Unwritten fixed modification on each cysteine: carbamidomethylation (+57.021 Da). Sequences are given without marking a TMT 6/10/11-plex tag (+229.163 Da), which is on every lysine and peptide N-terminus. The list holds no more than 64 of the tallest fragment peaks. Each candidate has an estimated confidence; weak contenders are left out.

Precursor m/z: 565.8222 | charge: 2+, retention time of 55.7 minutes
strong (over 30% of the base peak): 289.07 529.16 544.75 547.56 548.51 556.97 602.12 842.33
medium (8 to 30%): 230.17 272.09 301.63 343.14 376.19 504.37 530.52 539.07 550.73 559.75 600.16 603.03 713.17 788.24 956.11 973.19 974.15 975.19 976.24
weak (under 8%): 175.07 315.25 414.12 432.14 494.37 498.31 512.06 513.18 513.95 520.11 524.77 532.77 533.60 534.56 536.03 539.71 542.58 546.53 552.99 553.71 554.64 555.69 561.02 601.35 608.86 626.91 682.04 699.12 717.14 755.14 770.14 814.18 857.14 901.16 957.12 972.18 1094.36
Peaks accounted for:
y1	175.07
y2	289.07
y5	602.12
y5++	301.63
y6	717.14
y7	788.24
b1	343.14
b2	414.12
b3	529.16
b4	600.16
b5	713.17
b6	842.33
y2-NH3	272.09
y4-H2O	513.18
y6-H2O	699.12
y7-H2O	770.14
a1	315.25
prec-H2O++	556.97
b4 isotope	601.35
y5 isotope	603.03
Possible sequences: {"IADAIENR": "99%"}
Protein: Guanine nucleotide-binding protein-like 3-like protein (Gnl3l, Q6PGG6)
Measured neutral mass: 1129.630 Da

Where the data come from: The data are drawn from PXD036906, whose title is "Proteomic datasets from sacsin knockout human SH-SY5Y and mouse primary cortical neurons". Sample organism: Mus musculus. The proteins had been digested by trypsin. The peptide ions were fragmented by CID. The fragment scans are low resolution (about ±0.5 m/z).